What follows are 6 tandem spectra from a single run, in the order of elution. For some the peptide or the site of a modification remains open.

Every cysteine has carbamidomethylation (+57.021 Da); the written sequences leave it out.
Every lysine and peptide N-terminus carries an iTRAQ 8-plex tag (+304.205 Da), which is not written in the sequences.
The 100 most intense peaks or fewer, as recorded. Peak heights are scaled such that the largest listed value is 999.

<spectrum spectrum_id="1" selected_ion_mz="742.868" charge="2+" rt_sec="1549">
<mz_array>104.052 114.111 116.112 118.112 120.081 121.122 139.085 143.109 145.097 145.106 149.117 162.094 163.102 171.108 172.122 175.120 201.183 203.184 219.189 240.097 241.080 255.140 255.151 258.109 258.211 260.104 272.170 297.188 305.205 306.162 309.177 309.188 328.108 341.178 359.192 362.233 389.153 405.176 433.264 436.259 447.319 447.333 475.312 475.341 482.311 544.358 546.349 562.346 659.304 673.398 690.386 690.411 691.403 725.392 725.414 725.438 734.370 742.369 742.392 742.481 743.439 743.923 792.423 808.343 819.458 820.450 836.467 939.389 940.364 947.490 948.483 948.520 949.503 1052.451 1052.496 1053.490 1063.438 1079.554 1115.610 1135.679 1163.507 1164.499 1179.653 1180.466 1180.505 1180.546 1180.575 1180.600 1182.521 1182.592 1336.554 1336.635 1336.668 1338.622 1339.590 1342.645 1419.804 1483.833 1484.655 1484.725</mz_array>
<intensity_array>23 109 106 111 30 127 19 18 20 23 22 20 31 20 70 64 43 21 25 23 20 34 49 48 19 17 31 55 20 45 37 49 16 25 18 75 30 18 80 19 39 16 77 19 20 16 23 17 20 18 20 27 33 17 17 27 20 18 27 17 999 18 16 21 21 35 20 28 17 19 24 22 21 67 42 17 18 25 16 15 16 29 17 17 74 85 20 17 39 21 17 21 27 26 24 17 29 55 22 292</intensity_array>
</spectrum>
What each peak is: 175.120 (y1 +R); 306.162 (y2 +M); 808.343 (y6); 939.389 (y7 +M); 1052.451 (y8 +L); 433.264 (b1 +Q); 546.349 (b2 +L); 659.304 (y5-H2O); 734.370 (precursor-NH3++); 1484.725 (precursor); 104.052 (imm. M); 114.111 (reporter); 116.112 (reporter); 118.112 (reporter); 121.122 (reporter)
Possible identities:
1) QLMMQNEMR 0.90

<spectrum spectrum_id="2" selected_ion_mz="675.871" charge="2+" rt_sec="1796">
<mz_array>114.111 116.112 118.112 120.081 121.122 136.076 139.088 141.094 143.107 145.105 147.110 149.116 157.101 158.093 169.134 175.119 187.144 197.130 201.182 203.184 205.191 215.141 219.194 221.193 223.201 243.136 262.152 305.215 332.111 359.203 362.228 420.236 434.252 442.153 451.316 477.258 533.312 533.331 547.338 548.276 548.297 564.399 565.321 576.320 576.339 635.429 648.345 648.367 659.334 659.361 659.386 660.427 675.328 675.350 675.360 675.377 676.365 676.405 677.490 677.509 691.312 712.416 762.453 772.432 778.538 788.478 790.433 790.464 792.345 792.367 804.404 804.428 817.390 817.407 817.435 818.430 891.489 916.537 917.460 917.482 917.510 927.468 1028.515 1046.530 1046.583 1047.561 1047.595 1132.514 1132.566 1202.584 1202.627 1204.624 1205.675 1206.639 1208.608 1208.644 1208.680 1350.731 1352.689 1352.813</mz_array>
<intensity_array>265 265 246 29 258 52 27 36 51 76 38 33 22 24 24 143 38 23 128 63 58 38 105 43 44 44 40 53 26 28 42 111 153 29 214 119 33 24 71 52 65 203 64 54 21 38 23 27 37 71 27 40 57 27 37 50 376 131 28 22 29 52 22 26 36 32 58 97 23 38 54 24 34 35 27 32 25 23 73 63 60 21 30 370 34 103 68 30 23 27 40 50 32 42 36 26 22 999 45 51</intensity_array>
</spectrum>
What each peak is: 175.119 (y1 +R); 691.312 (y5); 804.404 (y6 +L); 917.482 (y7 +L); 434.252 (b1 +E); 547.338 (b2 +L); 660.427 (b3 +L); 788.478 (b4 +Q); 916.537 (b5 +Q); 1047.595 (b6 +M); 158.093 (y1-NH3); 1350.731 (precursor); 114.111 (reporter); 116.112 (reporter); 118.112 (reporter); 121.122 (reporter)
Possible identities:
1) ELLQQMER 0.90

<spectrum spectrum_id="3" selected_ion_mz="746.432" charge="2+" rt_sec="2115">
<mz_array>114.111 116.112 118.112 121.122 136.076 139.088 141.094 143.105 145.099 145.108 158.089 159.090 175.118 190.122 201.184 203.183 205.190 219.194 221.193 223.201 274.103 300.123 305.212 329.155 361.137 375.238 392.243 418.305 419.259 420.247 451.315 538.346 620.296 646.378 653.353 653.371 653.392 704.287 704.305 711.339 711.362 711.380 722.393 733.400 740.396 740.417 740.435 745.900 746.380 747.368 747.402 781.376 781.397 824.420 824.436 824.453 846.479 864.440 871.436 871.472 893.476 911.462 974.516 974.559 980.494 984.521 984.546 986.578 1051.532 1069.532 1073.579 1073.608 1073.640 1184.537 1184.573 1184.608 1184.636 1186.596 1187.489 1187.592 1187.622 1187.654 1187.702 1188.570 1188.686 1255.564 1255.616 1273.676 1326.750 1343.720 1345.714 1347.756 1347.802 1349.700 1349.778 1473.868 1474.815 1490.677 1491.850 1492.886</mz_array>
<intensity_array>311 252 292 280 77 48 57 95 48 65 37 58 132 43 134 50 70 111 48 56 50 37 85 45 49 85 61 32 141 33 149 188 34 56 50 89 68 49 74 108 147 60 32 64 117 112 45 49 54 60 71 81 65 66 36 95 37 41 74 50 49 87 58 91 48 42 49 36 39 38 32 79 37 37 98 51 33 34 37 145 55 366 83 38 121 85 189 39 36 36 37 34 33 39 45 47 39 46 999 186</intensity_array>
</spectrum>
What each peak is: 175.118 (y1 +R); 375.238 (y3 +VT); 733.400 (y6 +LNM); 846.479 (y7 +I); 974.559 (y8 +Q); 1073.608 (y9 +V); 419.259 (b1 +N); 646.378 (b3 +VQ); 986.578 (b6 +ILN); 158.089 (y1-NH3); 1491.850 (precursor); 305.212 (tag ion); 114.111 (reporter); 116.112 (reporter); 118.112 (reporter); 121.122 (reporter)
Possible identities:
1) NVQILNMVTR 0.90

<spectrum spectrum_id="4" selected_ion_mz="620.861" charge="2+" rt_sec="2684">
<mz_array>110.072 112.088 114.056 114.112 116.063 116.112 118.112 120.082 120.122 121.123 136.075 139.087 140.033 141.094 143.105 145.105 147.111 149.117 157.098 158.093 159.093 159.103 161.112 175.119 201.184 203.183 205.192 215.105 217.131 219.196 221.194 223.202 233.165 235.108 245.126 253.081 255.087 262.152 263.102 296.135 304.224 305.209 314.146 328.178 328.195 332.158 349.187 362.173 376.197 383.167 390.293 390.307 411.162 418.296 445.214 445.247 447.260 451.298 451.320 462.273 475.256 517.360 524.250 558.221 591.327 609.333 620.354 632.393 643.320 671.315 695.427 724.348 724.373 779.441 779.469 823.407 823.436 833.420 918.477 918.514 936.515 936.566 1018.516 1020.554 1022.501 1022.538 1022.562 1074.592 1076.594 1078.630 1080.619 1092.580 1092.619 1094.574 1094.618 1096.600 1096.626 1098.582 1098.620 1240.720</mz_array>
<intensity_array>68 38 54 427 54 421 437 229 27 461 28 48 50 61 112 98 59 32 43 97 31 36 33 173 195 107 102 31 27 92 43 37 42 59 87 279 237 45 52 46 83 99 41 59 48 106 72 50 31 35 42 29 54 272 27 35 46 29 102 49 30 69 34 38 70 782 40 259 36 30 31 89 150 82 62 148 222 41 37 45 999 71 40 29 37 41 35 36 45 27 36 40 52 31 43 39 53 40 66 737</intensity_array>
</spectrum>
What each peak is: 175.119 (y1 +R); 262.152 (y2 +S); 349.187 (y3 +S); 462.273 (y4 +L); 609.333 (y5 +F); 724.373 (y6 +D); 823.436 (y7 +V); 418.296 (b1 +L); 517.360 (b2 +V); 632.393 (b3 +D); 779.469 (b4 +F); 158.093 (y1-NH3); 245.126 (y2-NH3); 332.158 (y3-NH3); 445.247 (y4-NH3); 591.327 (y5-H2O); 390.307 (a1); 1240.720 (precursor); 362.173 (int. VDF); 475.256 (int. VDFL); 112.088 (imm. R-NH3); 114.112 (reporter); 116.112 (reporter); 118.112 (reporter); 120.122 (reporter); 121.123 (reporter)
Possible identities:
1) LVDFLSSR 0.99

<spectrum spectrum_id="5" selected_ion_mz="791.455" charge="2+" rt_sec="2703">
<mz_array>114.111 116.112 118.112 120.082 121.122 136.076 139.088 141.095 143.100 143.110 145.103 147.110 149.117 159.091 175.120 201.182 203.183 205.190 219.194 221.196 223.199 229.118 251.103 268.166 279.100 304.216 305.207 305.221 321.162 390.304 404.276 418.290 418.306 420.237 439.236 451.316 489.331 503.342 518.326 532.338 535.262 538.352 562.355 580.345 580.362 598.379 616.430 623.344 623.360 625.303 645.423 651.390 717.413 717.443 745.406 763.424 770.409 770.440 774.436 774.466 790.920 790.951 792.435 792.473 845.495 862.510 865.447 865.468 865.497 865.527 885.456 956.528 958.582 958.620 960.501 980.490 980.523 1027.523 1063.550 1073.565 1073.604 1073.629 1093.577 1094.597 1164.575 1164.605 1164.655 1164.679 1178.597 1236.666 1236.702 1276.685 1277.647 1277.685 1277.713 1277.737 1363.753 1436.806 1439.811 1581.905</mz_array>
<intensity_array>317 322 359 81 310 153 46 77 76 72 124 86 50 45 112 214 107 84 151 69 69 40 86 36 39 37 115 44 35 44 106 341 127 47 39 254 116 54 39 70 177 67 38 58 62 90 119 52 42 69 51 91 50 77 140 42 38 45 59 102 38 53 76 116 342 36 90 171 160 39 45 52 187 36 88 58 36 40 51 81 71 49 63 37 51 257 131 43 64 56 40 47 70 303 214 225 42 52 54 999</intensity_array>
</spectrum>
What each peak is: 175.120 (y1 +R); 439.236 (y3 +TY); 623.344 (y5 +IA); 865.468 (y7 +IE); 980.490 (y8 +D); 1093.577 (y9 +L); 1164.605 (y10 +A); 418.290 (b1 +L); 489.331 (b2 +A); 717.443 (b4 +LD); 390.304 (a1); 1581.905 (precursor); 136.076 (imm. Y); 305.207 (tag ion); 114.111 (reporter); 116.112 (reporter); 118.112 (reporter); 121.122 (reporter)
Possible identities:
1) LALDIEIATYR 0.50
2) LALDLEIATYR 0.30
3) IALDIEIATYR 0.20

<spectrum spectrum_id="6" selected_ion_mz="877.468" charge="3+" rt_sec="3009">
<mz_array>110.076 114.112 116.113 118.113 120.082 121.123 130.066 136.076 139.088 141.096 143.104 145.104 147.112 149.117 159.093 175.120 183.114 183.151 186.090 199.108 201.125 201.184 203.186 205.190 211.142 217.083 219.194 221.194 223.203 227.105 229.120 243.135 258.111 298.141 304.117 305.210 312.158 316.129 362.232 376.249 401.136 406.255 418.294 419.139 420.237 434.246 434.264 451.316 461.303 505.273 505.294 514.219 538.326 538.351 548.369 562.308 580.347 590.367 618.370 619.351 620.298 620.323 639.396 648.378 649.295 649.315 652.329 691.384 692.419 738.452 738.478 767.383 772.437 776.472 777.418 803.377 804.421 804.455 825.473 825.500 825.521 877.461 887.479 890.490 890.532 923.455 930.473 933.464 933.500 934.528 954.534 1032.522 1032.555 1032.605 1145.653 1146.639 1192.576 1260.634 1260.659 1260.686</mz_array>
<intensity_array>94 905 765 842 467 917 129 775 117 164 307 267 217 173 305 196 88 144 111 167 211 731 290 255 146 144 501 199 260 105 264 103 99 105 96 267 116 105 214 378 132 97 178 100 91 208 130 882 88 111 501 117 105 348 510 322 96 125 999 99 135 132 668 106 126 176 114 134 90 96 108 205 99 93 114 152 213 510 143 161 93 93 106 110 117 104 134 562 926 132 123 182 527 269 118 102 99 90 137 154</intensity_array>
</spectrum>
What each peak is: 451.316 (y1 +K); 538.351 (y2 +S); 639.396 (y3 +T); 738.478 (y4 +V); 825.500 (y5 +S); 954.534 (y6 +E); 376.249 (b1 +A); 505.294 (b2 +E); 618.370 (b3 +L); 804.455 (b4 +W); 933.500 (b5 +E); 1032.555 (b6 +V); 1145.653 (b7 +L); 1260.686 (b8 +D); 304.117 (int. DTS); 419.139 (int. DTSD); 159.093 (imm. W); 305.210 (tag ion); 114.112 (reporter); 116.113 (reporter); 118.113 (reporter); 121.123 (reporter)
Possible identities:
1) AELWEVLDTSDLESVTSK 0.99

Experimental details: The biological material was derived from Felis catus. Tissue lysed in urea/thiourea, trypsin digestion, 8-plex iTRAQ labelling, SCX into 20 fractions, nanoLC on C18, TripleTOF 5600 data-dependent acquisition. The sample: time: 7 days post-infection. The digest was prepared with trypsin. Measurements were performed with TripleTOF 5600 as the instrument.